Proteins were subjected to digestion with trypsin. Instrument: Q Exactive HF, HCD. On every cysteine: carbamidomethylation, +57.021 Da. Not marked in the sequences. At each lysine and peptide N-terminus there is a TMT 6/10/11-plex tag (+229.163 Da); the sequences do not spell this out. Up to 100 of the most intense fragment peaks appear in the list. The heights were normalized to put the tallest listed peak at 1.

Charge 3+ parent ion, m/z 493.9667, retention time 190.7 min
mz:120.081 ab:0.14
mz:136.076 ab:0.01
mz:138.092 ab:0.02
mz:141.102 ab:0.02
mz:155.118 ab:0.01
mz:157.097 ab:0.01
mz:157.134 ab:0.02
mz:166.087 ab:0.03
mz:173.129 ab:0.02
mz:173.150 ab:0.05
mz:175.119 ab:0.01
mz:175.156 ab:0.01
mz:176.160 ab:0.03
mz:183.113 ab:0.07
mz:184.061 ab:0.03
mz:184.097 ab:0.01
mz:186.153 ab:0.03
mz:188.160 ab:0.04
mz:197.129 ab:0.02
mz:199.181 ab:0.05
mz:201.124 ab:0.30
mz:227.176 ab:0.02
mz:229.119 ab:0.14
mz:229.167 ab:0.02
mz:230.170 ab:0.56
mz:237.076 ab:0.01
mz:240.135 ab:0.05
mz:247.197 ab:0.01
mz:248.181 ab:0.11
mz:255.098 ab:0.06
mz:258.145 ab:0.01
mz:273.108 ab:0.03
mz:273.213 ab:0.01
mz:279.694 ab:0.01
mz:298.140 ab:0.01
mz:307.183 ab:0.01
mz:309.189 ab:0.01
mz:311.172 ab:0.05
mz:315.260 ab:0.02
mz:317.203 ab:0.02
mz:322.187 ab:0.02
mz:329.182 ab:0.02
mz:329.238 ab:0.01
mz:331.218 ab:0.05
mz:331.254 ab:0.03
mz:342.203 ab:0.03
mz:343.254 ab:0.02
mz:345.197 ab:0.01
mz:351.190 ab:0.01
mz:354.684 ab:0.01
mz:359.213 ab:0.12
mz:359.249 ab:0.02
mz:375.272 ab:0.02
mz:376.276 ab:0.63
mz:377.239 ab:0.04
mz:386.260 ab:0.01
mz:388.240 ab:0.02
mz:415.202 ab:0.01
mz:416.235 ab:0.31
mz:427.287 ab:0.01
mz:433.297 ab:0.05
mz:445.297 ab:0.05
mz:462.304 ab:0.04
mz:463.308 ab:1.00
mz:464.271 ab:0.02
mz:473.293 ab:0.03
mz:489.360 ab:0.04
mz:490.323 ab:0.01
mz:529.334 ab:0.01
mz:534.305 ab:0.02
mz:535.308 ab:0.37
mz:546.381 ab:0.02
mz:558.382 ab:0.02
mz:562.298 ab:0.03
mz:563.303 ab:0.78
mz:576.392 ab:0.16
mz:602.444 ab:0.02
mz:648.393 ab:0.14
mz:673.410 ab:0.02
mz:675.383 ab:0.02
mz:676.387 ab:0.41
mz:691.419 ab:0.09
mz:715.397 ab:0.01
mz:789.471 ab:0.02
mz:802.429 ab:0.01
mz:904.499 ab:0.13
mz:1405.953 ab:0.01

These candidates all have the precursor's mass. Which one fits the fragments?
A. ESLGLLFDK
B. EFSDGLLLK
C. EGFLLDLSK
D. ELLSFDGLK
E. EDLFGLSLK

Which one? C, EGFLLDLSK.

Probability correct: 99%
Fragment matches: 120.081 -> imm(F), 173.129 -> int(LS-CO), 183.113 -> int(LS-H2O), 199.181 -> int(LL-CO), 201.124 -> int(LS), 227.176 -> int(LL), 229.119 -> int(LD), 230.170 -> tag ion, 279.694 -> y3-H2O(2+), 331.218 -> a1, 342.203 -> int(LLD), 359.213 -> b1, 359.249 -> y1-NH3, 376.276 -> y1, 388.240 -> a2, 416.235 -> b2, 445.297 -> y2-H2O, 463.308 -> y2, 535.308 -> a3, 558.382 -> y3-H2O, 563.303 -> b3, 576.392 -> y3, 648.393 -> a4, 673.410 -> y4-H2O, 676.387 -> b4, 691.419 -> y4, 789.471 -> b5, 904.499 -> b6